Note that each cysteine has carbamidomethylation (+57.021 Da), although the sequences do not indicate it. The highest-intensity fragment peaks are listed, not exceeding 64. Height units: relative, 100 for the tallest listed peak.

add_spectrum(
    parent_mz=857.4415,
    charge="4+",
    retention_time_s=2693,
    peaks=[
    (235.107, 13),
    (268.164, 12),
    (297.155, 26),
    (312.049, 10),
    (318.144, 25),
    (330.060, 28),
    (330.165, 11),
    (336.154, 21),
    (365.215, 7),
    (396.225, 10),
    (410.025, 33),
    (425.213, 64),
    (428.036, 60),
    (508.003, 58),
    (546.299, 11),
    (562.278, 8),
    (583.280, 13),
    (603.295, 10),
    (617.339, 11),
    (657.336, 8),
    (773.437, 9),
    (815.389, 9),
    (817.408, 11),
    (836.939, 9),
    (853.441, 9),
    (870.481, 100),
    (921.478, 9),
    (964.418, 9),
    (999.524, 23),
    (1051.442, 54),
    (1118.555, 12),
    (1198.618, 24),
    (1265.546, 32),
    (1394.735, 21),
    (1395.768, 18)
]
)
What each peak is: 546.299 -> y5, 773.437 -> y7, 870.481 -> y8, 999.524 -> y9, 1198.618 -> y11, 1394.735 -> y13, 583.280 -> b6, 921.478 -> b9, 657.336 -> y6-NH3, 853.441 -> y8-NH3, 836.939 -> y16-H2O(2+), 268.164 -> int. APV, 297.155 -> int. APQ, 365.215 -> int. PAPV, 396.225 -> int. PVAQ, 425.213 -> int. PQAQ
Best hit: SAPQAQPIQPM(ox)QTQTIQPAPVAQEPVQTVNGR
Match confidence: very likely, 90%
Other possibilities: none close
Mods: oxidation on M11; Intensity explained: 45%; Backbone bonds with an ion: 8 of 31; Residues whose order the peaks leave open: S1-Q6, P7-Q9, P10-A19, P20-V21, A22-Q23, V26-Q27, T28-R32

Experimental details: The sample material stems from Klebsiella pneumoniae. Conditions of this sample: extract: phosphopeptide enrichment. Cleaved with trypsin. MS/MS acquired on TripleTOF 5600.